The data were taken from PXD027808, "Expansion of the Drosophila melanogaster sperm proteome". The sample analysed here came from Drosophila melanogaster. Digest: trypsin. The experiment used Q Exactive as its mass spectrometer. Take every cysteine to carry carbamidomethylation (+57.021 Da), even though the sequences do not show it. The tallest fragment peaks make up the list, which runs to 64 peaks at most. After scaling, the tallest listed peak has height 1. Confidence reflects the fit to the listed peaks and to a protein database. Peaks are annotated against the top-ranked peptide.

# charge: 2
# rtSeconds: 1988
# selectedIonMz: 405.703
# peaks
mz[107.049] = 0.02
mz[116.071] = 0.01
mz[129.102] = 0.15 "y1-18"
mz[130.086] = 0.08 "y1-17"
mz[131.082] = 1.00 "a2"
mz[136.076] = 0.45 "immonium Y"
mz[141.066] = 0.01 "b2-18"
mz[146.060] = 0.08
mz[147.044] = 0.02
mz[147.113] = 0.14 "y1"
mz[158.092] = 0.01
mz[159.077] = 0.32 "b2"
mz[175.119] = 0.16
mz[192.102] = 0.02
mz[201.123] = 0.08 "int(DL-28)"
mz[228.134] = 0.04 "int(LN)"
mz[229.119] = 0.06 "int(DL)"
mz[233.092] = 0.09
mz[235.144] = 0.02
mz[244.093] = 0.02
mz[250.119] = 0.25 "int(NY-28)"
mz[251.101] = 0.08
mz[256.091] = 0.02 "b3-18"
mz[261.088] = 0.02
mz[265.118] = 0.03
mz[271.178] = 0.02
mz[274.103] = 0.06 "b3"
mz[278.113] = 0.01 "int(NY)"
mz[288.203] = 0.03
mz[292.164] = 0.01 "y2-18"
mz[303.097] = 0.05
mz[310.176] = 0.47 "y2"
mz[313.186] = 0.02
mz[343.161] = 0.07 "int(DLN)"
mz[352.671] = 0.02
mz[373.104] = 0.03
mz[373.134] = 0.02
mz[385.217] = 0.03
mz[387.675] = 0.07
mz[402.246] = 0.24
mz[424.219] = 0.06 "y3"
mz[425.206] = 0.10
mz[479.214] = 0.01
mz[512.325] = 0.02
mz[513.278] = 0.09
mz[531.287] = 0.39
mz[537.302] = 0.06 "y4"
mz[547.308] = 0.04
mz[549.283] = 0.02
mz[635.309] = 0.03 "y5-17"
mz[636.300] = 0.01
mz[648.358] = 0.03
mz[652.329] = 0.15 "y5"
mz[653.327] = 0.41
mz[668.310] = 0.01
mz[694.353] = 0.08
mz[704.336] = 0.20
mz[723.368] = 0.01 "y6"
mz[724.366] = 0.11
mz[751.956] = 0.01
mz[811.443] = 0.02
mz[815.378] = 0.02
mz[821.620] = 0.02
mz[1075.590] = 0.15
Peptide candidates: {"SADLNYK": "secure, 99%"}
Modifications: none; Molecular formula: C35H55N9O13; Cleavages seen: 6 of 6; Precursor neutral mass: 809.391 Da; Order not fixed by the main ion series: none